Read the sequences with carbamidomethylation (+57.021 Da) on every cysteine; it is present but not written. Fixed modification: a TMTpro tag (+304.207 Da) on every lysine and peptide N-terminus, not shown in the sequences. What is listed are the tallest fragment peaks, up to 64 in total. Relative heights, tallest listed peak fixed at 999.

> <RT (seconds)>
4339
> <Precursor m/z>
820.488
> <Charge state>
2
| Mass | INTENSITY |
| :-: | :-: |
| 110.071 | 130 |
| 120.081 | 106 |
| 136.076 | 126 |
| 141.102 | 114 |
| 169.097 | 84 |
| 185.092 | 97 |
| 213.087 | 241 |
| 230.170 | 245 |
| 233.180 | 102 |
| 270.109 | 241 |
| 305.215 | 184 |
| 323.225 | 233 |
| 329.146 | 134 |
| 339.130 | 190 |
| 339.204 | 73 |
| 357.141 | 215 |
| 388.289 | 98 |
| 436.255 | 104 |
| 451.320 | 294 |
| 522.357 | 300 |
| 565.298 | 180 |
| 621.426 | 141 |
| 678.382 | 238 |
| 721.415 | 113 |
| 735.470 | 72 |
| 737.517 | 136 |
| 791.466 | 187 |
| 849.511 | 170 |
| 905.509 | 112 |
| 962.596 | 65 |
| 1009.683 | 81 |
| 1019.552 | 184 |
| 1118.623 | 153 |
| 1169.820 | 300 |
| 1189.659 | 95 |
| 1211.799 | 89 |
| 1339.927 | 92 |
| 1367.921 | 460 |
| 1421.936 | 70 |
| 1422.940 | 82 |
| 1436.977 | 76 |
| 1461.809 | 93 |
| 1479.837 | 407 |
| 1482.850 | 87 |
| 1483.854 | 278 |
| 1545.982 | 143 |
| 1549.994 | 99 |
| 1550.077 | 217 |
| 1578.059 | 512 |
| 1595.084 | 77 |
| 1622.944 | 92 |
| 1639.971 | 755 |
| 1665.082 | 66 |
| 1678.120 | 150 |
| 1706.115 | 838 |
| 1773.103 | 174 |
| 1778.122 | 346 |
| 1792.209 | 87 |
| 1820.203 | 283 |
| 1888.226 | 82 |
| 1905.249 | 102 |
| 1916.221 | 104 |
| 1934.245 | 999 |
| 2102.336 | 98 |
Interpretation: MELINNVAK (99%)
Explained intensity: 26%
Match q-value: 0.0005
Termini: one end was not made by the enzyme
Order not fixed by the main ion series: none
Fragment annotation:
1639.97: parent
522.36: y2
451.32: y1
678.38: b3
791.47: b4
305.22: intact tag
1019.55: b6
565.30: b2
849.51: y5
1118.62: b7
621.43: y3
905.51: b5
436.26: b1
1189.66: b8
735.47: y4
962.60: y6

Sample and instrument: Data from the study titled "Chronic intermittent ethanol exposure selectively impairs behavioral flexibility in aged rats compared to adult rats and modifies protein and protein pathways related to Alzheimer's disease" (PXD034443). The analysed material came from Rattus norvegicus. Sample details: material: hippocampus; time: young adult (8 weeks old at start); tmt mix: ethanol gavage and water gavage rats; fraction: 11. The digesting enzyme was trypsin. The experiment used Q Exactive HF as its mass spectrometer.